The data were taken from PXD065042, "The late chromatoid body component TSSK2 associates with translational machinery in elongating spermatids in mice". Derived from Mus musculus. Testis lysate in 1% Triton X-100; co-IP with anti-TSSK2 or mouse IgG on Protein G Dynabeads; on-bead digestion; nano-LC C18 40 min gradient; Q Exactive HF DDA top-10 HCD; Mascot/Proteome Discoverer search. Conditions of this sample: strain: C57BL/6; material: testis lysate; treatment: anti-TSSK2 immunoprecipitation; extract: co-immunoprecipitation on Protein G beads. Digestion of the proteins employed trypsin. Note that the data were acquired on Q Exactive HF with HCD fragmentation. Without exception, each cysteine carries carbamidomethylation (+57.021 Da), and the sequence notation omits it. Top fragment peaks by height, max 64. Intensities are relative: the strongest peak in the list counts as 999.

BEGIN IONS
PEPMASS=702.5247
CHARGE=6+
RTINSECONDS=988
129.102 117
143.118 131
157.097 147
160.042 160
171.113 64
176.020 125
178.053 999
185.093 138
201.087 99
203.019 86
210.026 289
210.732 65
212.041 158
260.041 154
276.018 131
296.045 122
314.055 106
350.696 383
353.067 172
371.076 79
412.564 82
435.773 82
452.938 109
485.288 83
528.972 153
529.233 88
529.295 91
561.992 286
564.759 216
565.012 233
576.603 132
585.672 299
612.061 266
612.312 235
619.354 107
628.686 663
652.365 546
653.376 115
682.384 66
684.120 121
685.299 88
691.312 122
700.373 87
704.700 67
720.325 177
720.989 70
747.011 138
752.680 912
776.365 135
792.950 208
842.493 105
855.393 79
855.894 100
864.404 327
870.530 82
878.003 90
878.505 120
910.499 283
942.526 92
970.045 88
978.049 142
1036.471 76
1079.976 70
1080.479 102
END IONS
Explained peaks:
ion	m/z
y6^2	350.696
y16^2	864.404
y16^3	576.603
y20^2	1036.471
y20^3	691.312
y21^2 +S	1079.976
y21^3	720.325
y22^3 +P	752.680
y23^3 +A	776.365
b12^3	452.938
b13^3 +P	485.288
b14^2 +M	792.950
b14^3	528.972
b15^2 +V	842.493
b15^3	561.992
b16^2 +A	878.003
b16^3	585.672
b17^2 +E	942.526
b17^3	628.686
b18^2 +A	978.049
b18^3	652.365
y16-H2O^2	855.393
y16-NH3^2	855.894
int. VA-CO	143.118
int. PS-CO	157.097
int. VA	171.113
int. PS	185.093
int. AE	201.087
b16^2 isotope	878.505
y21^2 isotope	1080.479
Call: RFIPRPRPAAPPPMVAEAPSGGTEPGSEGERAEDSGQRPR
Estimated confidence: 0.90
Elemental formula: C178H285N59O58S
Calculated monoisotopic mass: 4209.0886 Da
Mass error: +3.8 ppm
Explained intensity: 53%
Cleavages seen: 11 of 39
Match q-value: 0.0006
Protein match: Y-box-binding protein 2 (Ybx2, Q9Z2C8)
Position in protein: 184-223
Neutral mass: 4209.105 Da
Residues whose order the peaks leave open: R1-P12, G21-E24, P25-D34, S35-R40